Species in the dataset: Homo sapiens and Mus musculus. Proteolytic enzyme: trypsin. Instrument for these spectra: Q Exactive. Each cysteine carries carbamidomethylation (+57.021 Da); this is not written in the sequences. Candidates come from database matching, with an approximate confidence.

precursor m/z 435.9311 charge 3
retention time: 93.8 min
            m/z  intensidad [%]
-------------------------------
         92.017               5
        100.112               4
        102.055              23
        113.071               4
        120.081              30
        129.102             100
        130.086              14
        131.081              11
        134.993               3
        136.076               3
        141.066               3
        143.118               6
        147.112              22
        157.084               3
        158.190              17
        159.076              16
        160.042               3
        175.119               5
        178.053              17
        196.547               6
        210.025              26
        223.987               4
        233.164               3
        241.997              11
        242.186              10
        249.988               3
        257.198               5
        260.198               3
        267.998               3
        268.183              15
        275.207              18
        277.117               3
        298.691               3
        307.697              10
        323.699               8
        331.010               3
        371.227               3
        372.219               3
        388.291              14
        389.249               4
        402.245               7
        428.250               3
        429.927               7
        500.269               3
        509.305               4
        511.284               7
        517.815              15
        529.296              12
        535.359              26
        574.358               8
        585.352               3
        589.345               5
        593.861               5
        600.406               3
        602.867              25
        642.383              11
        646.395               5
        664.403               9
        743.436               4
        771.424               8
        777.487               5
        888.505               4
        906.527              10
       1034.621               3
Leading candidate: TGLKELEFLKK
Certainty: confident
Mods: none
Theoretical neutral mass: 1304.7704 Da
Matched intensity: 74%
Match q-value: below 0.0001
Neutral mass: 1304.771 Da
Residues whose order the peaks leave open: none
What each peak is:
m/z 102.055: Imm-E
m/z 120.081: Imm-F
m/z 129.102: y1-H2O
m/z 130.086: y1-NH3
m/z 131.081: a2
m/z 141.066: b2-H2O
m/z 147.112: y1
m/z 159.076: b2
m/z 242.186: internal-LK
m/z 257.198: y2-H2O
m/z 268.183: y4(2+)
m/z 275.207: y2
m/z 277.117: internal-EF
m/z 323.699: y5-H2O(2+)
m/z 371.227: internal-LKE
m/z 388.291: y3
m/z 389.249: y6(2+)
m/z 402.245: y10(3+)
m/z 428.250: internal-GLKE
m/z 429.927: p-H2O(3+)
m/z 500.269: internal-KELE
m/z 509.305: y8-NH3(2+)
m/z 511.284: b5-H2O
m/z 517.815: y8(2+)
m/z 529.296: b5
m/z 535.359: y4
m/z 574.358: y9(2+)
m/z 593.861: y10-H2O(2+)
m/z 602.867: y10(2+)
m/z 642.383: b6
m/z 646.395: y5-H2O
m/z 664.403: y5
m/z 771.424: b7
m/z 777.487: y6
m/z 906.527: y7
m/z 1034.621: y8